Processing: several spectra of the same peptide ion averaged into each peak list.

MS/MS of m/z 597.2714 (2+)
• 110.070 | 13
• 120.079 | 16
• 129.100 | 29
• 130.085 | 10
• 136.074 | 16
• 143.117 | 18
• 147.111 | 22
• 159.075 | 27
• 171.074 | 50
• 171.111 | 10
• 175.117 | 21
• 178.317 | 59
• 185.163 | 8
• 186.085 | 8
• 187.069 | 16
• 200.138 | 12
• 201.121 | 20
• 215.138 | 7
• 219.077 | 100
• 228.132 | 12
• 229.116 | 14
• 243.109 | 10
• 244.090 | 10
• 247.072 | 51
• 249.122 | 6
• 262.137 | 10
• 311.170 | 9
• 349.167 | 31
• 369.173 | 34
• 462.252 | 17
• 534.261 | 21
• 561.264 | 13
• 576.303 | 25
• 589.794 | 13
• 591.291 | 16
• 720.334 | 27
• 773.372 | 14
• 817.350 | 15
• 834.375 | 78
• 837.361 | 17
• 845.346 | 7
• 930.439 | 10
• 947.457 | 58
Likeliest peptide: DMLNEELSDK (almost certain)
Matched intensity: 54%
Cleavages seen: 8 of 9
Protein: Chaperone protein ClpB (clpB, P63284)
Residues: 442-451
Residues the ladder does not order: D1-M2
Peak annotations:
129.100	y1-H2O
130.085	y1-NH3
147.111	y1
200.138	internal-LN-CO
201.121	internal-LS
219.077	a2
228.132	internal-LN
244.090	internal-NE
247.072	b2
262.137	y2
349.167	y3
462.252	y4
591.291	y5
720.334	y6
817.350	y7-NH3
834.375	y7
930.439	y8-NH3
947.457	y8

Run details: Derived from Escherichia coli. Peptide fragmentation: HCD.